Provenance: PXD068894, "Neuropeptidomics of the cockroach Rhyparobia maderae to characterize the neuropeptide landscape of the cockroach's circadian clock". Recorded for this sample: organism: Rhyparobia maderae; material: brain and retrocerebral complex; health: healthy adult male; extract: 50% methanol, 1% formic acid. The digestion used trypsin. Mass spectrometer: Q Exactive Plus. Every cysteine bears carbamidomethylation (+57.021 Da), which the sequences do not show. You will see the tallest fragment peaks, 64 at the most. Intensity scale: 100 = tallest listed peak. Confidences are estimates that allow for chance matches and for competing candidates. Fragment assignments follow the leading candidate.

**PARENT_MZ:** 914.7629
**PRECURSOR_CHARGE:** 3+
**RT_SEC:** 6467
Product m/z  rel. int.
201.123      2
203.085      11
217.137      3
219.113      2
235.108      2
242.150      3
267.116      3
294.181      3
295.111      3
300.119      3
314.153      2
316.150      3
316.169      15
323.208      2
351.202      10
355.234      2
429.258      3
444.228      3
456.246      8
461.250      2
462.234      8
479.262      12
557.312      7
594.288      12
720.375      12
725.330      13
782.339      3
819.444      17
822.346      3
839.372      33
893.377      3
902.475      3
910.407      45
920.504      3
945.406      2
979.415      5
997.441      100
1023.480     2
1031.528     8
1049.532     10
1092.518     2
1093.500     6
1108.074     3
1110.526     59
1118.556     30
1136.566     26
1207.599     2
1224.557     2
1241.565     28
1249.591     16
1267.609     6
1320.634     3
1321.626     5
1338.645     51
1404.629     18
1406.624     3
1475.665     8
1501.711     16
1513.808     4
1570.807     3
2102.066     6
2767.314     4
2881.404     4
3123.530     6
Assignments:
294.181: y2
351.202: y3
479.262: y4
594.288: y5
725.330: y6
839.372: y7
910.407: y8
997.441: y9
1110.526: y10
1241.565: y11
1404.629: y12
1475.665: y13
203.085: b2
316.169: b3
429.258: b4
557.312: b5
720.375: b6
819.444: b7
1049.532: b9
1136.566: b10
1267.609: b11
1338.645: b12
1501.711: b13
461.250: y4-H2O
462.234: y4-NH3
822.346: y7-NH3
893.377: y8-NH3
1092.518: y10-H2O
902.475: b8-H2O
1031.528: b9-H2O
1118.556: b10-H2O
1249.591: b11-H2O
1320.634: b12-H2O
1321.626: b12-NH3
201.123: VT internal
235.108: AY internal
242.150: LQ internal
267.116: YM-CO internal
295.111: YM internal
355.234: ILQ internal
Best match: MAILQYVTESMAYMLSANMDQGFK
Estimated probability: 99%
Modified residues: none | Elemental formula: C120H188N28O37S4 | Mass error: +3.5 ppm | Explained intensity: 88% | Bonds covered: 20 of 23